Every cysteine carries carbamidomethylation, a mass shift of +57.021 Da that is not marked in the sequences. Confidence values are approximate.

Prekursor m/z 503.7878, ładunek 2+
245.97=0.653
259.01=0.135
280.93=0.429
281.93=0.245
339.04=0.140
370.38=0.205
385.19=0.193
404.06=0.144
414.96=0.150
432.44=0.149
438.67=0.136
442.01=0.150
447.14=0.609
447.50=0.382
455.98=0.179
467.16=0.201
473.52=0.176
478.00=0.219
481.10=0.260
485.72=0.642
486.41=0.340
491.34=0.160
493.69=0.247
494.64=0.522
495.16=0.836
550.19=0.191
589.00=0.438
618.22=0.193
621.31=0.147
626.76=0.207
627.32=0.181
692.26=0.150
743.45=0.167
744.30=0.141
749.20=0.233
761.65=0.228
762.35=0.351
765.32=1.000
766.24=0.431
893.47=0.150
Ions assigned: 245.97 -> y2 +AR; 618.22 -> y5 +DKE; 765.32 -> y6 +F; 893.47 -> y7 +K; 447.14 -> y7^2; 743.45 -> b6-H2O; 494.64 -> prec-H2O^2; 766.24 -> y6+i
Ranking:
* IKFDKEAR	high
Mods: none | Molecular formula: C45H75N13O13 | Explained intensity: 32% | Backbone bonds with an ion: 4 of 7 | Protein: PRIT domain-containing protein (A0AAU7BBB6) | Residues: 986-993 | Order not shown by the fragments: D4-E6, A7-R8

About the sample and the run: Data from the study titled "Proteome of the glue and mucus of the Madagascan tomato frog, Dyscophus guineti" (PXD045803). The sample under study is from Dyscophus guineti. Recorded for this sample: time: adult. Peptides were produced with trypsin as the protease. Data acquired on Q Exactive. Low-resolution MS/MS; allow 0.5 m/z on fragment masses.